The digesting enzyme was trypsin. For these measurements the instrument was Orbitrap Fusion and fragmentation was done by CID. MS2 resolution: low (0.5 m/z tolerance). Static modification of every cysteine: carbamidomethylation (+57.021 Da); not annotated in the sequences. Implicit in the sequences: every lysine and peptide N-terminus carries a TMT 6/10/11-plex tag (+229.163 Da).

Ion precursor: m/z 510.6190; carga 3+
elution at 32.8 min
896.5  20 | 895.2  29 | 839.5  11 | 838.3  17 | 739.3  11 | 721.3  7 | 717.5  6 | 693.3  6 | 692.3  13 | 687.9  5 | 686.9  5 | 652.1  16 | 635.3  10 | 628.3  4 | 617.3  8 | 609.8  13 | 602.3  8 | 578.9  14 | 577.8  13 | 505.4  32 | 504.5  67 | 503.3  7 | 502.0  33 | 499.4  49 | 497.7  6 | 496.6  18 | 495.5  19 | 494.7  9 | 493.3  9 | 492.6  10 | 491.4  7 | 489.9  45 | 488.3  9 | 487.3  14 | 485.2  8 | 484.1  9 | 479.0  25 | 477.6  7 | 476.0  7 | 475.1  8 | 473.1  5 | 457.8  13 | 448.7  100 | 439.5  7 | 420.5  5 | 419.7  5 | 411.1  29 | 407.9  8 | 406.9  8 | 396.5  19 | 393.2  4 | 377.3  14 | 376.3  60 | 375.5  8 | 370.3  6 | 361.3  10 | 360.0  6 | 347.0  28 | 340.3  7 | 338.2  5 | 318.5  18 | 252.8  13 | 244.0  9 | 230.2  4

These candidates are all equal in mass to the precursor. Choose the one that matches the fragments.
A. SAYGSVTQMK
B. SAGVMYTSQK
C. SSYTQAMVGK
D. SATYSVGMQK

(D)
Counting the matched b and y ions gives 5 for A, 7 for B, 1 for C and 13 for D.

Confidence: 99%
Annotated peaks: b(7)++ (448.7) | y(1)+ (376.3) | b(7)+ (895.2) | y(5)++ (396.5) | b(6)+ (838.3) | b(4)+ (652.1) | y(1)+ 13C (377.3) | y(2)-NH3+ (487.3) | y(2)++ (252.8) | y(4)+ (692.3) | b(9)++ (577.8) | b(5)+ (739.3) | b(5)-H2O++ (361.3) | y(3)+ (635.3) | y(3)-H2O+ (617.3) | b(5)-H2O+ (721.3) | y(4)+ 13C (693.3) | b(6)++ (419.7)